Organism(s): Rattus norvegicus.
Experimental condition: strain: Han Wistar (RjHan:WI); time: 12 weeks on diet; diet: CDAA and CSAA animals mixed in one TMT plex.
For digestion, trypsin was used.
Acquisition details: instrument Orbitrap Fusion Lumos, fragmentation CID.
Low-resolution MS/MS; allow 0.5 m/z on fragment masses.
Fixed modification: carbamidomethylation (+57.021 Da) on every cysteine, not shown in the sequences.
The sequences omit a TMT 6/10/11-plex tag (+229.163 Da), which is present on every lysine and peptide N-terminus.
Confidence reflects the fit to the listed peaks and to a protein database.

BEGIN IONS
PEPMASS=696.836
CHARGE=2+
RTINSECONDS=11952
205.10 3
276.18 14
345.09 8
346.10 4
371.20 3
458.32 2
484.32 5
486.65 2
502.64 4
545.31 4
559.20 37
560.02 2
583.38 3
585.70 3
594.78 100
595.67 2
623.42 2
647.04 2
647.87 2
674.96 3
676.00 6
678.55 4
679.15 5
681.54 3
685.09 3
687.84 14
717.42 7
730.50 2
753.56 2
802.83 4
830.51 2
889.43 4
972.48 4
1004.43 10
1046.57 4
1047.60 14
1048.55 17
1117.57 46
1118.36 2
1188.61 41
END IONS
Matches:
#1 VECVGDDIAW: 99%
PTMs: only the fixed ones
Calculated monoisotopic mass: 1391.6594 Da
Bonds covered: 6 of 9
Observed mass: 1391.657 Da
Peptide ends: one end was not made by the enzyme
Order taken from the database: V1-E2, C3-V4, G5-D6
Fragment matches: 205.10 y1; 276.18 y2; 371.20 y3-H2O; 458.32 b2; 687.84 prec-H2O++; 717.42 b4; 889.43 b6; 1004.43 b7; 1046.57 y9-H2O; 1117.57 b8; 1188.61 b9